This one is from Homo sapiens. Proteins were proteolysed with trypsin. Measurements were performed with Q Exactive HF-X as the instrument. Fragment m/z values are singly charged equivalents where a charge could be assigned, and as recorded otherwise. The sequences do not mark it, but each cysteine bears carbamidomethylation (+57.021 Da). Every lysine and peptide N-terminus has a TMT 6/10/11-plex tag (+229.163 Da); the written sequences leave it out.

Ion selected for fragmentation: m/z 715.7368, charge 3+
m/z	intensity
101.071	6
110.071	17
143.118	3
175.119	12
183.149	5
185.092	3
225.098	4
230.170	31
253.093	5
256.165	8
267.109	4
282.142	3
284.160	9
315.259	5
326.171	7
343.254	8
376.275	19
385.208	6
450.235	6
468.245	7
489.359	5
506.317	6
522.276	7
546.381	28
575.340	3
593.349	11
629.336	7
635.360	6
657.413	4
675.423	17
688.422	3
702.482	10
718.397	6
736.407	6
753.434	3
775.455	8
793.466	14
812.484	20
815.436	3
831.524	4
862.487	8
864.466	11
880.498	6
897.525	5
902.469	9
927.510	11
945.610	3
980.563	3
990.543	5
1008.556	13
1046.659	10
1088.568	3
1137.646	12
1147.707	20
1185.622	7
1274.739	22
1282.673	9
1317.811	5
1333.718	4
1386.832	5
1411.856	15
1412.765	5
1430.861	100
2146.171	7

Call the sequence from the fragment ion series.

The precursor appears at m/z 715.7368 with charge 3+; its neutral mass is 2144.189 Da.

Stepping through the y ions from the C-terminus, beginning from water plus a proton (19.018):
y1 376.275: +357.257 = K(+229.16)
y2 489.359: +113.084 = L/I
y3 546.381: +57.022 = G
y4 675.423: +129.042 = E
y5 812.484: +137.061 = H
y6 927.510: +115.026 = D
y8 1137.646: +210.136 = possibly L/I + P (order not shown)
From: last y ion; to: whole peptide (MH+); difference: 1007.55 = an unresolved gap

b series | from N-terminus | start H+ (1.007):
b1 343.254: +342.247 = L/I with the terminal +229.16
b2 506.317: +163.063 = Y
b3 593.349: +87.032 = S
b5 793.466: +200.117 = possibly L/I + S, or T + V (order not shown)
b6 880.498: +87.032 = S
b7 1008.556: +128.058 = Q
b(n) 1333.718: +325.162 = an unresolved gap

Putting the steps together: LYS<200.117>SQ<210.136>DHEGLK. This is not a full sequence. Leu and Ile weigh the same, so both are written L.

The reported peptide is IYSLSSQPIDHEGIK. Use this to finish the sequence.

200.117 = LS (calculated 200.116)
210.136 = PI (calculated 210.137)
Peptide mass: 2144.188 Da (calculated).

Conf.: secure
Peaks accounted for: 376.275 is y1, 489.359 is y2, 546.381 is y3, 675.423 is y4, 812.484 is y5, 927.510 is y6, 1137.646 is y8, 343.254 is b1, 506.317 is b2, 593.349 is b3, 793.466 is b5, 880.498 is b6, 1008.556 is b7, 1333.718 is b10, 657.413 is y4-H2O, 575.340 is b3-H2O, 688.422 is b4-H2O, 775.455 is b5-H2O, 862.487 is b6-H2O, 990.543 is b7-H2O, 315.259 is a1, 980.563 is a7, 326.171 is internal PID, 101.071 is imm Q, 110.071 is imm H, 230.170 is whole tag